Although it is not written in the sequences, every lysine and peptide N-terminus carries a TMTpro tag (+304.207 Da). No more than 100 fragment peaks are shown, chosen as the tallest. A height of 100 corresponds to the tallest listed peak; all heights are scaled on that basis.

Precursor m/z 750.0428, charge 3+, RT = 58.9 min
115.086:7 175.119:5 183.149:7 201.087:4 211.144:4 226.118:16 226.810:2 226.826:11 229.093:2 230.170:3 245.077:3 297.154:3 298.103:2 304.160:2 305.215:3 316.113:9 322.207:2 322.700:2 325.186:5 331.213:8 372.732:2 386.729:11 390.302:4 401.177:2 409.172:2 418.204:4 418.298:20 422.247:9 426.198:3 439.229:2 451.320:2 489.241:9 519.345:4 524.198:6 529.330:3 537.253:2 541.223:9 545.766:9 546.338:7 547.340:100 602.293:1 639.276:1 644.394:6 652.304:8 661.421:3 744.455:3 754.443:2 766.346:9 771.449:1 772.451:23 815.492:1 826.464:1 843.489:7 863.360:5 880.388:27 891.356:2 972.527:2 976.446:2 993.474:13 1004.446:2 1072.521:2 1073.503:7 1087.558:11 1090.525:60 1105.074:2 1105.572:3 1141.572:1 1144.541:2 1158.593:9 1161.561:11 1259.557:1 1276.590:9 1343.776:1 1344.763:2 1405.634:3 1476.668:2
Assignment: LEPQAEDAPLNNYANER
Estimated confidence: 0.99
Other contenders: none close
Modifications: only the fixed ones; Chemical formula: C90[13C]7H151N25[15N]2O34; Calculated monoisotopic mass: 2247.1092 Da; Precursor mass error: -1.2 ppm; Explained intensity: 83%; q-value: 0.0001; Residues the ladder does not order: none
Marked peaks:
mz,ion
175.12,y1
183.15,PL-CO internal
201.09,AE internal
211.14,PL internal
226.12,PQ internal
229.09,NN internal
245.08,ED internal
297.15,PQA internal
298.10,AED-H2O internal
304.16,y2
305.22,cleaved tag
316.11,AED internal
325.19,PLN internal
390.30,a1
401.18,y3-NH3
418.20,y3
418.30,b1
426.20,EPQA internal
439.23,PLNN internal
489.24,y4
519.35,a2
529.33,b2-H2O
537.25,y9-NH3++
541.22,PQAED internal
545.77,y9++
547.34,b2
602.29,PLNNY internal
644.39,b3
652.30,y5
744.46,a4
754.44,b4-H2O
766.35,y6
772.45,b4
815.49,a5
826.46,b5-NH3
843.49,b5
863.36,y7-NH3
880.39,y7
972.53,b6
976.45,y8-NH3
993.47,y8
1072.52,y9-H2O
1073.50,y9-NH3
1087.56,b7
1090.53,y9
1141.57,b8-NH3
1144.54,y10-NH3
1158.59,b8
1161.56,y10
1259.56,y11-NH3
1276.59,y11
1405.63,y12
1476.67,y13

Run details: Digestion: trypsin. Data were collected on Orbitrap Fusion Lumos.